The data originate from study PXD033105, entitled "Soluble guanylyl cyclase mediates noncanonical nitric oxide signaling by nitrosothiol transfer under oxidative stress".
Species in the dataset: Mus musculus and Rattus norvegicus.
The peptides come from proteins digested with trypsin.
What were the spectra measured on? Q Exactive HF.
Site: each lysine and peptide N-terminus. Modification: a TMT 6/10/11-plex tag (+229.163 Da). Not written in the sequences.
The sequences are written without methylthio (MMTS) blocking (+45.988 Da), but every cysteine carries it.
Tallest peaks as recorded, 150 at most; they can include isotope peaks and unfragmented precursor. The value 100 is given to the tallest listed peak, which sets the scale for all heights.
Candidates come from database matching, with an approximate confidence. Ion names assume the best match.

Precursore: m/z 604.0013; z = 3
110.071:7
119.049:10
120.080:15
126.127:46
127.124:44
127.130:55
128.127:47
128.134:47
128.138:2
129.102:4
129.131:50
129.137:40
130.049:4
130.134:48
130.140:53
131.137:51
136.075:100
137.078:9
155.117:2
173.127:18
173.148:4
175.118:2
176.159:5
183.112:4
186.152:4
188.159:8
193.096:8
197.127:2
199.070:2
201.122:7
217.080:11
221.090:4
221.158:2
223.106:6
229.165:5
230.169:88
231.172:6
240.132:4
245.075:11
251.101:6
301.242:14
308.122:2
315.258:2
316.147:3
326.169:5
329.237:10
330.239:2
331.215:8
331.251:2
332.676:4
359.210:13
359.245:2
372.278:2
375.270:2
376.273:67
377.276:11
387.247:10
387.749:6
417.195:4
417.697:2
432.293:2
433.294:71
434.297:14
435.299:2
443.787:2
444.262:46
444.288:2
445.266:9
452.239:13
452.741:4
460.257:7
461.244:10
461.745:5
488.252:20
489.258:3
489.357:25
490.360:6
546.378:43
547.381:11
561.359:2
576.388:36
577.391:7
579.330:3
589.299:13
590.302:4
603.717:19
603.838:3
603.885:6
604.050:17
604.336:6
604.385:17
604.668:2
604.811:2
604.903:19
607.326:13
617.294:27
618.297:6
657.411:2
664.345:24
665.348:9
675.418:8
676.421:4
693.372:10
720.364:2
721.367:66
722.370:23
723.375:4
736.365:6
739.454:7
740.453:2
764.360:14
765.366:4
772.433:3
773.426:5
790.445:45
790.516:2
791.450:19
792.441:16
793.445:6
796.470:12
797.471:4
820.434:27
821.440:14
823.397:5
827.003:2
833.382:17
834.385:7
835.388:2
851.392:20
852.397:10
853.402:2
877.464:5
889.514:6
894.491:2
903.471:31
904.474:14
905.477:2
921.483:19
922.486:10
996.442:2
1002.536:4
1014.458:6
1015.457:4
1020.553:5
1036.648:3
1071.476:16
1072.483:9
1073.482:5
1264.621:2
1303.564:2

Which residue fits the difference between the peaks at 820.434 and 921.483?
A difference of 101.049 is observed; it matches threonine (T), residue mass 101.048.

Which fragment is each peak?
| m/z | ion |
|---|---|
| 136.075 | Imm-Y |
| 230.169 | intact tag |
| 433.294 | y2 |
| 376.273 | y1 |
| 721.367 | b5 |
| 127.130 | reporter |
| 130.140 | reporter |
| 131.137 | reporter |
| 129.131 | reporter |
| 130.134 | reporter |
| 128.127 | reporter |
| 128.134 | reporter |
| 444.262 | b2 |
| 126.127 | reporter |
| 790.445 | y5 |
| 127.124 | reporter |
| 546.378 | y3 |
| 129.137 | reporter |
| 903.471 | b7-H2O |
| 820.434 | b6 |
| 664.345 | b4 |
| 722.370 | b5 M+1 |
| 921.483 | b7 |
| 791.450 | y5 M+1 |
| 173.127 | int VT-CO |
| 792.441 | a6 |
| 904.474 | b7-H2O M+1 |
| 434.297 | y2 M+1 |
| 301.242 | a1 |
| 821.440 | b6 M+1 |
| 607.326 | b3 |
| 217.080 | int DE-CO |
| 245.075 | int DE |
| 377.276 | y1 M+1 |
| 547.381 | y3 M+1 |
| 329.237 | b1 |
| 922.486 | b7 M+1 |
| 693.372 | a5 |
| 665.348 | b4 M+1 |
| 445.266 | b2 M+1 |
| 137.078 | Imm-Y M+1 |
| 675.418 | y4 |
| 193.096 | int YG-CO |
| 201.122 | int VT |
| 231.172 | intact tag M+1 |
| 793.445 | a6 M+1 |
| 889.514 | y6 |
| 773.426 | y5-NH3 |
| 1020.553 | b8 |
| 1002.536 | b8-H2O |
| 723.375 | b5 M+2 |
| 221.090 | int YG |
| 676.421 | y4 M+1 |
| 183.112 | int VT-H2O |
| 579.330 | a3 |
| 316.147 | int TVD |
| 772.433 | y5-H2O |
| 905.477 | b7-H2O M+2 |
| 1264.621 | b10 |
| 435.299 | y2 M+2 |
| 657.411 | y4-H2O |
| 359.245 | y1-NH3 |
| 128.138 | reporter |
| 330.239 | b1 M+1 |

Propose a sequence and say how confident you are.
VDYGGVTVDELGK
Assignment confidence: 99%
Competing matches: n/a

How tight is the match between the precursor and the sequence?
The m/z calculates to 604.0048, so the error is -5.8 ppm.

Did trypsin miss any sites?
Count: 0.

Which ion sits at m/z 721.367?
That peak, m/z 721.367, is b5: the first 5 residues (VDYGG), charge 1+.

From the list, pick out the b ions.
b1, b2, b3, b4, b5, b6, b7, b8 and b10.